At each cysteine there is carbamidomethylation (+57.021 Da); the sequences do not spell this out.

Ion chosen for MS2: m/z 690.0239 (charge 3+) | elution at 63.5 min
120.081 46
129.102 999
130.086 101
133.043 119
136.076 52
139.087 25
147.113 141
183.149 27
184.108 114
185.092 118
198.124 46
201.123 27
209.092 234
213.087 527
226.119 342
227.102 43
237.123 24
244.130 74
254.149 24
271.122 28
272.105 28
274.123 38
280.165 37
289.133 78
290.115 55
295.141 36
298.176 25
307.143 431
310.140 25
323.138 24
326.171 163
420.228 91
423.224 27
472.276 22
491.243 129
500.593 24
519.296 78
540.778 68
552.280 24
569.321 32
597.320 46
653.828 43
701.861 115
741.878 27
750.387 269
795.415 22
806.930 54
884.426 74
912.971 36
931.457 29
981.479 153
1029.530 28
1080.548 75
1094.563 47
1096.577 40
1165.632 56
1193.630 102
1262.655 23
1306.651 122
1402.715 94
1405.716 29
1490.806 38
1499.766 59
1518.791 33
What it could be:
1. DKPDLPPFARPEADVLCK (0.99)
Modified residues: only the fixed ones
Error: +1.9 ppm
Matched intensity: 57%
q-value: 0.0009
Cleavage: one end was not made by the enzyme
Residues the ladder does not order: D1-K2, P3-D4, P7-R10, P11-D14
Peak assignments: 147.113 is y1, 307.143 is y2, 420.228 is y3, 519.296 is y4, 931.457 is y8, 1402.715 is y12, 701.861 is y12++, 1499.766 is y13, 750.387 is y13++, 806.930 is y14++, 912.971 is y16++, 244.130 is b2, 129.102 is y1-H2O, 130.086 is y1-NH3, 289.133 is y2-H2O, 290.115 is y2-NH3, 741.878 is y13-NH3++, 226.119 is b2-H2O, 227.102 is b2-NH3, 326.171 is internal-PDL, 423.224 is internal-PDLP, 569.321 is internal-PPFAR, 120.081 is imm F, 133.043 is imm C(cam)

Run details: Proteins were subjected to digestion with trypsin. Analysis was carried out on Q Exactive.